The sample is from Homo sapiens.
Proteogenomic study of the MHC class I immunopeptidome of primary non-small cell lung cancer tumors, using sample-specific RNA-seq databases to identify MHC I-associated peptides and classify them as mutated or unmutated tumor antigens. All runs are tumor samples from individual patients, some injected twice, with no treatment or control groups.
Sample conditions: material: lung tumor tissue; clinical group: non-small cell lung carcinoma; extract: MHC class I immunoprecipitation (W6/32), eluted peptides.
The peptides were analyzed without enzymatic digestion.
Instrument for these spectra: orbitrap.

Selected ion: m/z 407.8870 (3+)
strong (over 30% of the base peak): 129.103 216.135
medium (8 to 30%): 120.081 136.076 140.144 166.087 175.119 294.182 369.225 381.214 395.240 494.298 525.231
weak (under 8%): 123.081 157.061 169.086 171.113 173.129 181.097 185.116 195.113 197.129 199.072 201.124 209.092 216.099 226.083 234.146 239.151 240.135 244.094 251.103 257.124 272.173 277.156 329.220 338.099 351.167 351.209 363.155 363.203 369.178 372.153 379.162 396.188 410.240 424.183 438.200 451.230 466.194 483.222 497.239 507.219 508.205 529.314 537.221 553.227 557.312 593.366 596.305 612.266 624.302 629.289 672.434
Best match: NEQKEVISKF
Reliability: 99%
Modifications: none
Elemental formula: C54H88N14O18
Monoisotopic mass: 1220.6401 Da
Bonds covered: 7 of 9
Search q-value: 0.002
From protein: Interferon-induced helicase C domain-containing protein 1 (IFIH1, Q9BYX4)
Position in protein: 769-778
Taxon: Homo sapiens
Order not fixed by the main ion series: N1-E2, K4-E5
Interpreted peaks:
- Imm-F, 120.081
- y1, 166.087
- a2, 216.099
- b2-H2O, 226.083
- b2, 244.094
- y2-NH3, 277.156
- y2, 294.182
- int(ISK), 329.220
- y3-H2O, 363.203
- b3, 372.153
- y3, 381.214
- b4-NH3, 483.222
- y4, 494.298
- y5, 593.366
- b5-NH3, 612.266
- b5, 629.289